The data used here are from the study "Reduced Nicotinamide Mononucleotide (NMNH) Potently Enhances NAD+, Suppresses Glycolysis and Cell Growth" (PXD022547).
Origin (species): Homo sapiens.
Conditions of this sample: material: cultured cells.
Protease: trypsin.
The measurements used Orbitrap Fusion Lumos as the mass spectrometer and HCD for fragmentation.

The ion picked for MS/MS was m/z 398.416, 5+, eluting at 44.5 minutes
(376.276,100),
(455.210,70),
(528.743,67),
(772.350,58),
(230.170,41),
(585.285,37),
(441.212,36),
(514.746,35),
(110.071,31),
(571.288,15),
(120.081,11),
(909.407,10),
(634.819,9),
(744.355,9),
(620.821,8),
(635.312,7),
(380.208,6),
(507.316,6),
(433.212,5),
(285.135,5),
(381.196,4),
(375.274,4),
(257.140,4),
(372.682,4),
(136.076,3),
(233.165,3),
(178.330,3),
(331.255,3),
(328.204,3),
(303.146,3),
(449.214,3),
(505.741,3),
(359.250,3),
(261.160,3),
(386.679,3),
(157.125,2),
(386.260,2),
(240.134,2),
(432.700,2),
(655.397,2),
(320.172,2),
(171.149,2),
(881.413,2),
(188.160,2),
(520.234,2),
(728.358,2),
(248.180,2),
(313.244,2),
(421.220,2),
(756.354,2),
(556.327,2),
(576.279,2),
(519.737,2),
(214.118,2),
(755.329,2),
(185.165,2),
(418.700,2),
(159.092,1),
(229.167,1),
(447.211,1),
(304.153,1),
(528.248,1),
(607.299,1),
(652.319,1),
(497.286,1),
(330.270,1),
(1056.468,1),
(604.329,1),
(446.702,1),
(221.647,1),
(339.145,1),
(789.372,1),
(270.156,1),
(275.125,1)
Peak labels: 376.28 (y1 +K[+229.1629]), 507.32 (y2 +M), 320.17 (b2 +YR), 449.21 (b3 +E), 772.35 (b5 +WH), 386.68 (b5²⁺), 909.41 (b6 +H), 455.21 (b6²⁺), 528.74 (b7²⁺ +F), 585.29 (b8²⁺ +L), 634.82 (b9²⁺ +V), 359.25 (y1-NH3), 604.33 (y3-NH3), 303.15 (b2-NH3), 755.33 (b5-NH3), 519.74 (b7-H2O²⁺), 520.23 (b7-NH3²⁺), 576.28 (b8-H2O²⁺), 421.22 (a3), 744.36 (a5), 881.41 (a6), 214.12 (int VN), 233.17 (int FL-CO), 257.14 (int HF-CO), 261.16 (int FL), 275.13 (int HH), 285.14 (int HF), 497.29 (int HFLV), 110.07 (immonium H), 120.08 (immonium F), 136.08 (immonium Y), 159.09 (immonium W), 230.17 (intact tag)
Ranked matches: {"YREWHHFLVVNMK[+229.1629]": "99%"}
Mods: a TMT 6/10/11-plex tag on K13
Molecular formula: C91[13C]4H139N24[15N]O20S
Calculated monoisotopic mass: 1987.0453 Da
Share of listed intensity explained: 73%
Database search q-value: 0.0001
Precursor neutral mass: 1987.044 Da